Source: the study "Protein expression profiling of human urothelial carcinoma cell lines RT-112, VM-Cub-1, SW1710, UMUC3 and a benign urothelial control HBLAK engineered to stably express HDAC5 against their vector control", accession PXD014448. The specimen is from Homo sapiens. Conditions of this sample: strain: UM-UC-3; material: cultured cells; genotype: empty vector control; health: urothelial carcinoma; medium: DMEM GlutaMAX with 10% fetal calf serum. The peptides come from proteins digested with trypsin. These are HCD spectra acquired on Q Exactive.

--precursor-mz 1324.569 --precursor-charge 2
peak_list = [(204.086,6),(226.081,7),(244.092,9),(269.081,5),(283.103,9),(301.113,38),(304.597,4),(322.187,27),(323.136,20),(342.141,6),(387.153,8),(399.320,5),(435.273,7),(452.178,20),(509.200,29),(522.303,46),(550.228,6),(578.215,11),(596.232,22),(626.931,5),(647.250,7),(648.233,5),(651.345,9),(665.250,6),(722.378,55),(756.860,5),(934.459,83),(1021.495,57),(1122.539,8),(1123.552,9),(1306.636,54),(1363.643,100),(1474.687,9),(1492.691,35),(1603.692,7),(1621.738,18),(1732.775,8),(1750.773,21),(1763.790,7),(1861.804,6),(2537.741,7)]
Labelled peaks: int. NE-H2O (226.081), int. NE (244.092), int. NEG-H2O (283.103), int. NEG (301.113), y2 (322.187), b3 (323.136), int. QEE (387.153), y3 (435.273), b4 (452.178), b5 (509.200), y4 (522.303), b6-H2O (578.215), b6 (596.232), y5 (651.345), b7-H2O (665.250), y6 (722.378), y8 (934.459), y9 (1021.495), y10 (1122.539), y10 iso1 (1123.552), y12 (1306.636), y13 (1363.643), y14-H2O (1474.687), y14 (1492.691), y15 (1621.738), y16-H2O (1732.775), y16 (1750.773), y17-NH3 (1861.804)
Best match: [Gln->pyro-Glu]-QPNEGSSSQEEEGPSTSPDAESLFR
Conf.: almost certain
Mods: cyclisation to pyroglutamate on the N-terminus; Theoretical neutral mass: 2647.1158 Da; Explained intensity: 91%; Cleavages seen: 17 of 24; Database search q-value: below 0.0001; Protein: Melanoma-associated antigen 4 (MAGEA4, P43358); Residues: 83-107